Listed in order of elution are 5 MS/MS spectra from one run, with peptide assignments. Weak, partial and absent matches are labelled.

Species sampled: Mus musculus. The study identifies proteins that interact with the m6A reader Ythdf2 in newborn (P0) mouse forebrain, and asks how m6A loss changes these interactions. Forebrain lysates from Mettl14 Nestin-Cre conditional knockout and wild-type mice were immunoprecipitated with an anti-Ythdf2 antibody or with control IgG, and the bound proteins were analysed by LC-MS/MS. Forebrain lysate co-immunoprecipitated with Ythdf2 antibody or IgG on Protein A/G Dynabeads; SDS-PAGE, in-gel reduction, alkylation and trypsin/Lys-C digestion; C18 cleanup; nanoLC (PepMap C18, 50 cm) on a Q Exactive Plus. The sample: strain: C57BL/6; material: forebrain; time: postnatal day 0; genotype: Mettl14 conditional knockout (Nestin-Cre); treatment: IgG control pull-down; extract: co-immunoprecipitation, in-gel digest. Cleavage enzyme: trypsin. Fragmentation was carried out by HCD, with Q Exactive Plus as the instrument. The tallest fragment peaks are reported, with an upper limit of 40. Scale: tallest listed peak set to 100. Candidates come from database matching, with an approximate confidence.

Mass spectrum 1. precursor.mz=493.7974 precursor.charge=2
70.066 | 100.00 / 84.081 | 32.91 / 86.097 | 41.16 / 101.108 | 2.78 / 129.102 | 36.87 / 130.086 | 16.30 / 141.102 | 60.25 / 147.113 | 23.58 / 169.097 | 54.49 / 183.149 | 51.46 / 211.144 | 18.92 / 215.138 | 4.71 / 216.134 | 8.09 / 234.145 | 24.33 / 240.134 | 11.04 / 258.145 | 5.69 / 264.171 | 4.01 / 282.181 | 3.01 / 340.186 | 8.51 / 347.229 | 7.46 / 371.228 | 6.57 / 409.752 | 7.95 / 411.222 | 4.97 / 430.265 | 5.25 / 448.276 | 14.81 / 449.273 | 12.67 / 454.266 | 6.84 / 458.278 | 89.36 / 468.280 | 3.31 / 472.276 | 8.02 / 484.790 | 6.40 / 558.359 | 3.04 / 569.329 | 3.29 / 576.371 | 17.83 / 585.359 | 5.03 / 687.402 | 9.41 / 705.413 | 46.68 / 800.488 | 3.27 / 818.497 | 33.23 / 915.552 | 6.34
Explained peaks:
147.113 y1
234.145 y2
347.229 y3
448.276 y4
576.371 y5
705.413 y6
818.497 y7
409.752 y7++
915.552 y8
458.278 y8++
169.097 b2
282.181 b3
411.222 b4
129.102 y1-H2O
130.086 y1-NH3
216.134 y2-H2O
430.265 y4-H2O
558.359 y5-H2O
687.402 y6-H2O
800.488 y7-H2O
449.273 y8-H2O++
264.171 b3-H2O
141.102 a2
484.790 parent-H2O++
183.149 internal PI-CO
211.144 internal PI
215.138 internal TI
240.134 internal EK-H2O
258.145 internal EK
340.186 internal PIE
371.228 internal IEK
468.280 internal PIEK
472.276 internal IEKT
569.329 internal PIEKT
70.066 immonium P
84.081 immonium K-NH3
86.097 immonium L/I
101.108 immonium K
ID: APIEKTISK
Probability: 0.99
Mods: none
Monoisotopic mass: 985.5808 Da
Precursor mass error: -0.6 ppm
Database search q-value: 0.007
Measured neutral mass: 985.580 Da
Cleavage: one end was not made by the enzyme

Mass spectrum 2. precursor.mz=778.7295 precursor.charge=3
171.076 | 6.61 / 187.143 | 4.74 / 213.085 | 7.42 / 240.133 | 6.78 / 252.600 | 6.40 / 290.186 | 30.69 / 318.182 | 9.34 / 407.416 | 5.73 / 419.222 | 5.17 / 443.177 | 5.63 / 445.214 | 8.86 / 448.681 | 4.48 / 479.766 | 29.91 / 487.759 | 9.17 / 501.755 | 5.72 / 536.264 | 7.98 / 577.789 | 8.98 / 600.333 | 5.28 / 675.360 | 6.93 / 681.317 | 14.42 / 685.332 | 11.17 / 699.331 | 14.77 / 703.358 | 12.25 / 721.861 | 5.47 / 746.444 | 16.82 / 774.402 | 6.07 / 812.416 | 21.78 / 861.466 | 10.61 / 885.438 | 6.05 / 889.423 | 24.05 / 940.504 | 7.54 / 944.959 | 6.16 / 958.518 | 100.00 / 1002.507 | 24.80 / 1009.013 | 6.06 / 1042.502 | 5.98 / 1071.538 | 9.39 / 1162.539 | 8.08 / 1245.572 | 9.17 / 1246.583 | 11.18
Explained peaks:
746.444 y6
861.466 y7
958.518 y8
479.766 y8++
1009.013 y17++
318.182 b2
703.358 b5
774.402 b6
889.423 b7
445.214 b7++
1002.507 b8
501.755 b8++
1162.539 b9
940.504 y8-H2O
1245.572 b10-H2O
290.186 a2
675.360 a5
213.085 internal PD
443.177 internal PDTE
699.331 internal PDTEKQ
1246.583 b10-H2O isotope
ID: [+57.0215]-LFTFHADIC[+57.0215]TLPDTEKQIK
Probability: 0.65
Could also be: something unlisted, 0.35
Measured neutral mass: 2333.167 Da

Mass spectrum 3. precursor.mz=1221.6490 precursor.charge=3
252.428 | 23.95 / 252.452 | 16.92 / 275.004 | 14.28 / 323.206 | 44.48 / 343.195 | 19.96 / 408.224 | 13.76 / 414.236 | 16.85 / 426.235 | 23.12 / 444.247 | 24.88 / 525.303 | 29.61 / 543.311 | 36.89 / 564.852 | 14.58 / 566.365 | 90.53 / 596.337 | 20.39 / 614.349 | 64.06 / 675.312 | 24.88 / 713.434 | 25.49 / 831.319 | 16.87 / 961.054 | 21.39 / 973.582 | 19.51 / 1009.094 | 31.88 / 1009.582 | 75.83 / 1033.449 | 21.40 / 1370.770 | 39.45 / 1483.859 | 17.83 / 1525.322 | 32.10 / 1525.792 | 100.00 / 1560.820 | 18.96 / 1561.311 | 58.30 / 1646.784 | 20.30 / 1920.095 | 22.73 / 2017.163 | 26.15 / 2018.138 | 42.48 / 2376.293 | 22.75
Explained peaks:
566.365 y5
713.434 y6
973.582 y8
1370.770 y13
1483.859 y14
1920.095 y18
2017.163 y19
1009.094 y19++
1525.322 y28++
1560.820 y29++
343.195 b3
444.247 b4
543.311 b5
614.349 b6
1646.784 b15
426.235 b4-H2O
525.303 b5-H2O
596.337 b6-H2O
323.206 internal PPK
408.224 internal FIF
675.312 internal PSTC[+57.0215]SK[+14.0157]
1561.311 y29++ isotope
ID: VDKTVAPSTC[+57.0215]SK[+14.0157]PTC[+57.0215]PPPELLGGPSVFIFPPKPK
Probability: 0.35
Could also be: something unlisted, 0.65
Measured neutral mass: 3661.925 Da

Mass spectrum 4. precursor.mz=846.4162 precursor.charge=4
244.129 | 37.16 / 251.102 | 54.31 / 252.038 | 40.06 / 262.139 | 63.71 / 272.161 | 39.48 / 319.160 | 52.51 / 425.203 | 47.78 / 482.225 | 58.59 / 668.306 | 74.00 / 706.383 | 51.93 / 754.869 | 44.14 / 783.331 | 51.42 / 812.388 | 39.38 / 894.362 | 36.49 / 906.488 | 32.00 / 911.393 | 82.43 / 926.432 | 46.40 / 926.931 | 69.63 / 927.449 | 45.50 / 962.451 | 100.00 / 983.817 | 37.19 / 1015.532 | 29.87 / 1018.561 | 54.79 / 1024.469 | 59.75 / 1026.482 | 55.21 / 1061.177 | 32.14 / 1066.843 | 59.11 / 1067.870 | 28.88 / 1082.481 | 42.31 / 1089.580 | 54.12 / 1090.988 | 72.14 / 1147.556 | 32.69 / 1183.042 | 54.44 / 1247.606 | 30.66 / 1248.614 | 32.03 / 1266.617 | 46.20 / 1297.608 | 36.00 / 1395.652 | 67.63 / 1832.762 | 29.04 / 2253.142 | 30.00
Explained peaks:
319.160 y2
482.225 y3
668.306 y4
783.331 y5
911.393 y6
1024.469 y7
1266.617 y9
1395.652 y10
754.869 y11++
812.388 y12++
926.432 y14++
1026.482 y16++
1090.988 y17++
1183.042 y19++
1066.843 y26+++
272.161 b3
1018.561 b9
1089.580 b10
894.362 y6-NH3
1248.614 y9-H2O
1082.481 y17-NH3++
244.129 internal DK
251.102 internal SY
926.931 y14++ isotope
ID: LASYLDKVQALEEANNDLENKIQDWYD[+57.0215]K
Probability: 0.65
Could also be: something unlisted, 0.35
Measured neutral mass: 3381.636 Da

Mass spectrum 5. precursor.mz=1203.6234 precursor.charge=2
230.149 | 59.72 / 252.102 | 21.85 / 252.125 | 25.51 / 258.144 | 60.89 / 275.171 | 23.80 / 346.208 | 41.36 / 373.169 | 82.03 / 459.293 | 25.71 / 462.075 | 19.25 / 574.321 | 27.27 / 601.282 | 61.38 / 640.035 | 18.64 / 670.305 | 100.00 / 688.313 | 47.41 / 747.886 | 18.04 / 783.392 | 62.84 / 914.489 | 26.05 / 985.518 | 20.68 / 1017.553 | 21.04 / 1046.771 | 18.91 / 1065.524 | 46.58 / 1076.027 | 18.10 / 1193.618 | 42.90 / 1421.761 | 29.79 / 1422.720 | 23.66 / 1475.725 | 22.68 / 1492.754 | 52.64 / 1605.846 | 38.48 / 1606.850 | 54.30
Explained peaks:
275.171 y2
346.208 y3
459.293 y4
574.321 y5
1065.524 y9
1193.618 y10
1492.754 y13
1605.846 y14
1017.553 y18++
258.144 b2
373.169 b3
601.282 b5
688.313 b6
914.489 b8
985.518 b9
1475.725 y13-NH3
670.305 b6-H2O
783.392 b7-H2O
230.149 a2
1606.850 y14 isotope
ID: [+57.0215]-SLDLDSIIAEVKAQYEDIAQK
Probability: 0.65
Could also be: SLD[+57.0215]LDSIIAEVKAQYEDIAQK, 0.05; something unlisted, 0.30
Measured neutral mass: 2405.232 Da